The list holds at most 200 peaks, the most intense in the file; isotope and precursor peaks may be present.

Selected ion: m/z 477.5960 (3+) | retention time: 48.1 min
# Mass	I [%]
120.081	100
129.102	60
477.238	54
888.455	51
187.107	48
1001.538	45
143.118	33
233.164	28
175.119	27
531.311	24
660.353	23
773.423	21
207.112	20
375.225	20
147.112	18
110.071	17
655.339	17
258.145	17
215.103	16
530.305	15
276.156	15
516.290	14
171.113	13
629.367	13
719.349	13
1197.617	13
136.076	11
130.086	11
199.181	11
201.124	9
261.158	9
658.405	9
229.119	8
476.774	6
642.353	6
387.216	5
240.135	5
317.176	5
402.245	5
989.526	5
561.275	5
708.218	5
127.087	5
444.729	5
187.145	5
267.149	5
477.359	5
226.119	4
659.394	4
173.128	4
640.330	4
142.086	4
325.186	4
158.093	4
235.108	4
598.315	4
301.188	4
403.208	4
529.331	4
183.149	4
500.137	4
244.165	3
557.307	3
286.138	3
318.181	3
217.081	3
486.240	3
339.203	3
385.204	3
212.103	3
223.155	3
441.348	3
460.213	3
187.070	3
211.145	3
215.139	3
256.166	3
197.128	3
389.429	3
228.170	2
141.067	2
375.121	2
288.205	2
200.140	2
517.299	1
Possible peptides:
* DVVKDTLEGVVEK [secure, 99%]
Modified residues: none | Chemical formula: C62H107N15O23 | Theoretical neutral mass: 1429.7664 Da | Share of listed intensity explained: 28% | Bond coverage: 8 of 12 | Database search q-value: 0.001 | Source protein: Microtubule-associated protein futsch (LOC725131, A0A7M7SP15) | Location: 1506-1518 | Protein's organism: Apis mellifera | Order not fixed by the main ion series: D1-V2, V3-K4, D5-T6, G9-V10
Interpreted peaks: y1-H2O (129.102), y1-NH3 (130.086), y1 (147.112), a2 (187.107), b2 (215.103), GVV internal (256.166), y2-H2O (258.145), y2 (276.156), EGV internal (286.138), y3 (375.225), y7²⁺ (387.216), y5 (531.311), b6-H2O (640.330), y6-H2O (642.353), y6 (660.353), y9 (989.526)

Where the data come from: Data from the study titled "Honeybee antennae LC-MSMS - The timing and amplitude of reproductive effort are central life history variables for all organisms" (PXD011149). Source species: Apis mellifera. The protease here was trypsin. Data were collected on Q Exactive.